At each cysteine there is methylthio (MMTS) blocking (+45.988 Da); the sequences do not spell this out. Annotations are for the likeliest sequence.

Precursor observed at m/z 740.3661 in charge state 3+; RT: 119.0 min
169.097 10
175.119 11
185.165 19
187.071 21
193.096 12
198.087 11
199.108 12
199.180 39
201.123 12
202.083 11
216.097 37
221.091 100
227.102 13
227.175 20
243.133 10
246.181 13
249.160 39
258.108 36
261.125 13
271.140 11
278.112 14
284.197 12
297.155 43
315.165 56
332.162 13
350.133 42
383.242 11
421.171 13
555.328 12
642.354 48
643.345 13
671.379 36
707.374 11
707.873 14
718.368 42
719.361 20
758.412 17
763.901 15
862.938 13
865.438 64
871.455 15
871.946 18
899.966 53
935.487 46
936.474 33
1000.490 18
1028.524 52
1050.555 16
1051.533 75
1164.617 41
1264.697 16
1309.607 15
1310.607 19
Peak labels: 246.181: y2 +VK | 383.242: y3 +H | 707.374: y12++ | 763.901: y13++ +I | 871.455: y15++ +NT | 899.966: y16++ +G | 935.487: y17++ +A | 1028.524: y19++ +GE | 221.091: b2 +YG | 350.133: b3 +E | 421.171: b4 +A | 862.938: y15-NH3++ | 193.096: a2 | 258.108: internal-GEA | 707.873: y12++ isotope
Plausible peptides: {"YGEAGNTIESELRDVTTHVK": "fairly confident"}
Mass error: -4.6 ppm | Backbone bonds with an ion: 9 of 19 | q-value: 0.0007 | Protein match: Nucleoporin NUP157 (NUP157, P40064) | Location: 62-81 | Organism: Saccharomyces cerevisiae | Measured neutral mass: 2218.076 Da | Order not shown by the fragments: N6-T7, E9-T17, V19-K20

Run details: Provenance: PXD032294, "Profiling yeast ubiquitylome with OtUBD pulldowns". organism=Saccharomyces cerevisiae. Digestion of the proteins employed trypsin. Source instrument: Q Exactive.